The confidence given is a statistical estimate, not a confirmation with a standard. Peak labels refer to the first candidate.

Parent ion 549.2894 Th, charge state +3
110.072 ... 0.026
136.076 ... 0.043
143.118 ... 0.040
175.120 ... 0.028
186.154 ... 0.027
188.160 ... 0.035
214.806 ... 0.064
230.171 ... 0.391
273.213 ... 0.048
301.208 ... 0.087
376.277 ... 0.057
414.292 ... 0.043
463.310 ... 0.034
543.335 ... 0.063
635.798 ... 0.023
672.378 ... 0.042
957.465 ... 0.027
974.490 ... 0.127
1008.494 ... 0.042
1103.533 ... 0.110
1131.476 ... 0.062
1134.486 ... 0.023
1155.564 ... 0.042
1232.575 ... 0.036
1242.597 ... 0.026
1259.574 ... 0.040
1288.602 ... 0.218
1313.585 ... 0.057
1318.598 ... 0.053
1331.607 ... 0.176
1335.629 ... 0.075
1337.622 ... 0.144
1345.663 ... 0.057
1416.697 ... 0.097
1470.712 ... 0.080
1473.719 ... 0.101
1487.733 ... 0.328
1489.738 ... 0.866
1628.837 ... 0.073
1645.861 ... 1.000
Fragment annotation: none made
Best match: no confident match

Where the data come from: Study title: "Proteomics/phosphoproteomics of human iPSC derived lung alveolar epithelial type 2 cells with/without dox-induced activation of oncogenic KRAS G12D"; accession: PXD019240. The specimen is from Homo sapiens. Experimental condition: strain: iPSC line with NKX2-1 GFP and SFTPC tdTomato reporters; material: iPSC-derived alveolar epithelial type 2 cells; genotype: doxycycline-inducible KRAS G12D in AAVS1; extract: whole proteome; tmt mix: doxycycline vs vehicle. Enzyme: trypsin. Spectra from Q Exactive HF-X. Where isotope peaks gave a fragment's charge, it was converted to its singly charged m/z.